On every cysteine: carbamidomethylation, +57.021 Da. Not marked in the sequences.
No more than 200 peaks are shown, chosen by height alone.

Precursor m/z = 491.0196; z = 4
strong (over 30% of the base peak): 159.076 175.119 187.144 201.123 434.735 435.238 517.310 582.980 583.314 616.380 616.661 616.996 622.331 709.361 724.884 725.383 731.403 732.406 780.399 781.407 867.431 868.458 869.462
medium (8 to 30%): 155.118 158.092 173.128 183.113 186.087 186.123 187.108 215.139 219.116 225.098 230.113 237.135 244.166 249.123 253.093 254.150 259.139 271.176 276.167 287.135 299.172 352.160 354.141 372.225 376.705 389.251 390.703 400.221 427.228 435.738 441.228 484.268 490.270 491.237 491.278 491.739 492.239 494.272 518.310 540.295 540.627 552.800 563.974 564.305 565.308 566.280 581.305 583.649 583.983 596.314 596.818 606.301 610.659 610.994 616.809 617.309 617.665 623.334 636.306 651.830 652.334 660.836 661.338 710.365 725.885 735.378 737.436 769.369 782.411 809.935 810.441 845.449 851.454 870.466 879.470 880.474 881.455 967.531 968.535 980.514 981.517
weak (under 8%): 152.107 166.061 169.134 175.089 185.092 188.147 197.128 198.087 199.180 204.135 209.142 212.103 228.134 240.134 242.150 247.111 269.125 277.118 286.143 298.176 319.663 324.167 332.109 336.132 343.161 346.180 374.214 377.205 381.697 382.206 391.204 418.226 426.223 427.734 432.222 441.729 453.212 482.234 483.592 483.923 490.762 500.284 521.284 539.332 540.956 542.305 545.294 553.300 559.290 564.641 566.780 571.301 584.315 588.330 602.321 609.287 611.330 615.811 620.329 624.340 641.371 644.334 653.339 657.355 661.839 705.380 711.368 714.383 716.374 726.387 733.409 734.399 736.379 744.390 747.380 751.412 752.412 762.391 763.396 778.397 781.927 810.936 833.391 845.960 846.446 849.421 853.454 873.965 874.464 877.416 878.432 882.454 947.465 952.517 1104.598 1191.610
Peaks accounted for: y1 +R = 175.119, y2 +T = 276.167, y3 +I = 389.251, y4 +Q = 517.310, y5 +V = 616.380, y6 +D = 731.403, y7 +H = 868.458, y7^2 = 434.735, y8 +V = 967.531, y8^2 = 484.268, y9 +H = 1104.598, y9^2 = 552.800, y10 +S = 1191.610, y10^2 = 596.314, y11^2 +E = 660.836, y12^2 +K = 724.884, y12^3 = 483.592, y13^3 +L = 521.284, y14^2 +G = 809.935, y14^3 = 540.295, y15^2 +A = 845.449, y15^3 = 563.974, y16^2 +G = 873.965, y16^3 = 582.980, y17^3 +T = 616.661, b2 +IT = 215.139, b5 +GAG = 400.221, y1-17 = 158.092, y2-17 = 259.139, y3-17 = 372.225, y3-18^2 = 186.123, y4-17 = 500.284, y6-17 = 714.383, y7-17^2 = 426.223, y11-18^2 = 651.830, y12-17^2 = 716.374, b2-18 = 197.128, b3-18 = 254.150, b5-18 = 382.206, b15-17^2 = 778.397, a2 = 187.144, a3 = 244.166, int TG = 159.076, int GAG = 186.087, int TGA-18 = 212.103, int SH = 225.098, int VQ = 228.134, int TGA = 230.113, int HV = 237.135, int QI = 242.150, int HD = 253.093, int TGAG = 287.135, int GAGL = 299.172, int SHV = 324.167, int ESH-18 = 336.132, int DVQ = 343.161, int VHD = 352.160, int ESH = 354.141, int ESHV = 453.212, int KESH = 482.234, a2 iso1 = 188.147, y7^2 iso1 = 435.238, y7^2 iso2 = 435.738, y12^3 iso1 = 483.923, y4 iso1 = 518.310, y14^3 iso1 = 540.627, y14^3 iso2 = 540.956, y9^2 iso1 = 553.300, y15^3 iso1 = 564.305, y15^3 iso2 = 564.641, y16^3 iso1 = 583.314, y16^3 iso2 = 583.649, y16^3 iso3 = 583.983, y10^2 iso1 = 596.818, y17^3 iso1 = 616.996, y11-18^2 iso1 = 652.334, y11^2 iso1 = 661.338, y11^2 iso2 = 661.839, y12^2 iso1 = 725.383, y12^2 iso2 = 725.885, y12^2 iso3 = 726.387, y6 iso1 = 732.406, y6 iso2 = 733.409, y14^2 iso1 = 810.441, y14^2 iso2 = 810.936, y7 iso1 = 869.462, y7 iso2 = 870.466, y16^2 iso1 = 874.464, y8 iso1 = 968.535
Match: ITGAGLKESHVHDVQITR
How sure: firm, 99%
Alternative assignments: none in contention
PTMs: none
Chemical formula: C84H141N27O27
Monoisotopic mass: 1960.0490 Da
Error: +0.1 ppm
Explained intensity: 60%
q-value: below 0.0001
Protein match: Inosine-5'-monophosphate dehydrogenase (guaB, Q5LRT5)
Protein's organism: Ruegeria pomeroyi
Measured neutral mass: 1960.049 Da

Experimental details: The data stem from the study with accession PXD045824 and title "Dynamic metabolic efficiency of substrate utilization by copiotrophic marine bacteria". Species in the dataset: Alteromonas macleodii and Ruegeria pomeroyi DSS-3. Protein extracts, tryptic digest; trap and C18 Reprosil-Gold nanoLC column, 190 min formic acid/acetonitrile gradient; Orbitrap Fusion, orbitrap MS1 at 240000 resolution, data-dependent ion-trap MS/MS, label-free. The sample: strain: DSS-3; material: cells; medium: glucose + acetate. Digestion was done with trypsin. These spectra were measured on Orbitrap Fusion.